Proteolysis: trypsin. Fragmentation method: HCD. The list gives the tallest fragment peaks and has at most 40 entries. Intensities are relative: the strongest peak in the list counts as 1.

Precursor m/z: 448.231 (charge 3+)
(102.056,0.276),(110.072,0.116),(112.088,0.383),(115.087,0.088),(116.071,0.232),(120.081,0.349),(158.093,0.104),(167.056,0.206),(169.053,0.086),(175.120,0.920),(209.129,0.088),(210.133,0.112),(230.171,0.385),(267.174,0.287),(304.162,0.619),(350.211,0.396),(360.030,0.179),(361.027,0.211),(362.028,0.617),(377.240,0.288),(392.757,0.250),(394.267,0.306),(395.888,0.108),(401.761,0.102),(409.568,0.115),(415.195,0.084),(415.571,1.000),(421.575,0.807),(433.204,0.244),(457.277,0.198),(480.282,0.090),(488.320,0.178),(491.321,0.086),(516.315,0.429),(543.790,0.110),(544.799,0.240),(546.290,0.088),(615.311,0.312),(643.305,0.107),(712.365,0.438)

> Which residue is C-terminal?
The residue is arginine (R).

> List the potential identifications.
{"[TMT6plex]-FRPS[Phospho]LEER": "high"}

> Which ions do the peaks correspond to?
102.056 imm E | 112.088 imm R-NH3 | 120.081 imm F | 158.093 y1-NH3 | 175.120 y1 | 230.171 tag ion | 267.174 b2^2 | 304.162 y2 | 350.211 b4-H3PO4^2 | 377.240 b1 | 415.195 y3-H2O | 415.571 prec-H3PO4^3 | 433.204 y3 | 516.315 b2-NH3 | 546.290 y4 | 615.311 y5-H3PO4 | 712.365 y6-H3PO4

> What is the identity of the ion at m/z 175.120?
The peak at m/z 175.120 belongs to y1, i.e. the last residue (R), charge 1+.

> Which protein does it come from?
Catenin alpha-1 (Ctnna1, P26231), residues 301 to 308; the same sequence is also encoded elsewhere (other genes: 1).

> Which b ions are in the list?
b1 and b2.

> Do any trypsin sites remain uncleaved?
The peptide contains none.